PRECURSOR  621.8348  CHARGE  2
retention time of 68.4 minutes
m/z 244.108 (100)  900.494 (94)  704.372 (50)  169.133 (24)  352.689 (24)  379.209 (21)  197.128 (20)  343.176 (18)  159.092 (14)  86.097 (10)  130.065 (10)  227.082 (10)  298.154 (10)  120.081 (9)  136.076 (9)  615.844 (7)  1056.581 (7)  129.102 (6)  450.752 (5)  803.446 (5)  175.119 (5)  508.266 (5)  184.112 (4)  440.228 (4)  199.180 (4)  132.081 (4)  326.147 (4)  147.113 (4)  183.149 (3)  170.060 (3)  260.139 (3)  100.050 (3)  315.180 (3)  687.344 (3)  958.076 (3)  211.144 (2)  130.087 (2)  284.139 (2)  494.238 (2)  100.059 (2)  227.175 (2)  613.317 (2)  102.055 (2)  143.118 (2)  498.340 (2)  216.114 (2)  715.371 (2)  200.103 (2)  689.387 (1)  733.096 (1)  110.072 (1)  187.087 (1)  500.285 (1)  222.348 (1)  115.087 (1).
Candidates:
1. WGVPVPLDGFR (prob. 0.99)
PTMs: none
Molecular formula: C60H87N15O14
Bonds covered: 8 of 10
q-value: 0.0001
Protein: Methionine--tRNA ligase, cytoplasmic (PSYICH_LOCUS14712, A0A9P0D586)
Protein positions: 496-506
Protein's organism: Psylliodes chrysocephalus
Neutral mass: 1241.655 Da
Ion assignments: Imm-L/I = 86.10; Imm-F = 120.08; Imm-W = 159.09; int VP-CO = 169.13; y1 = 175.12; int PL-CO = 183.15; int VP = 197.13; int PL = 211.14; a2 = 216.11; b2 = 244.11; a3 = 315.18; b3 = 343.18; y6(2+) = 352.69; y3 = 379.21; b4 = 440.23; y8(2+) = 450.75; y4 = 494.24; y9(2+) = 500.29; p-NH3(2+) = 613.32; y6-NH3 = 687.34; y6 = 704.37; y7 = 803.45; y8 = 900.49; y10 = 1056.58

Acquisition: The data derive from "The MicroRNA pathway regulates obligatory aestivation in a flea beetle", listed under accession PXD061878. Species sampled: Psylliodes chrysocephalus. For digestion, trypsin was used. Mass spectrometer: Q Exactive. Fragmentation method: HCD.